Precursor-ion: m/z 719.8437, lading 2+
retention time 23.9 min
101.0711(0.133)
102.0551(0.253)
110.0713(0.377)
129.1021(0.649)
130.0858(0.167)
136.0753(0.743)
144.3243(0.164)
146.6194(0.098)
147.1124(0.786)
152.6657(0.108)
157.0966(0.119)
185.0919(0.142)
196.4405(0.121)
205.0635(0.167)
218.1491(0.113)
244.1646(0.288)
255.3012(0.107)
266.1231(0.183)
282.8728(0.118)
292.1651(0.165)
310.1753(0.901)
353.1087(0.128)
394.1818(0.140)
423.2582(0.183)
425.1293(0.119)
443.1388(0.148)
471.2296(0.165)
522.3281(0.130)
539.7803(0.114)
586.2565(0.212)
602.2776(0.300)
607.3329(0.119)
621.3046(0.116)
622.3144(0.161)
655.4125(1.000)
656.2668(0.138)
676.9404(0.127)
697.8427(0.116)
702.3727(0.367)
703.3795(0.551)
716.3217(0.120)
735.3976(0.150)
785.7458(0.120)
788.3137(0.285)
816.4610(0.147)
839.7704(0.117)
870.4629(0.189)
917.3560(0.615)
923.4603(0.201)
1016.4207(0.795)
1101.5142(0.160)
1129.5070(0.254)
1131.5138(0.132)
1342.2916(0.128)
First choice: RQADDSDEVIYK
Est. probability: 99%
Mods: none
Precursor mass error: -0.5 ppm
Bonds covered: 7 of 11
Protein match: Lamin B2 (LMNB2, A0A671Y1Y3)
Taxon: Sparus aurata
Neutral mass: 1437.673 Da
Fragment annotation: y_1+ 147.1124; y_2+ 310.1753; y_3+ 423.2582; y_4+ 522.3281; b_4+ 471.2296; b_5+ 586.2565; b_7+ 788.3137; b_8+ 917.3560; b_9+ 1016.4207; b_10+ 1129.5070; y_1-H2O+ 129.1021; y_1-NH3+ 130.0858; y_2-H2O+ 292.1651; b_6-NH3+ 656.2668; a_10+ 1101.5142; Imm-Q 101.0711; Imm-E 102.0551; Imm-Y 136.0753

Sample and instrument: Material from Sparus aurata was analysed. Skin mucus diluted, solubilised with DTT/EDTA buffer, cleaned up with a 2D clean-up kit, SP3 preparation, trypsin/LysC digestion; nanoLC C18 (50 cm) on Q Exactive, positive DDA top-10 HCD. Recorded for this sample: material: skin mucus; treatment: hypoxia. Proteins were subjected to digestion with trypsin. Tandem mass spectra were obtained on Q Exactive.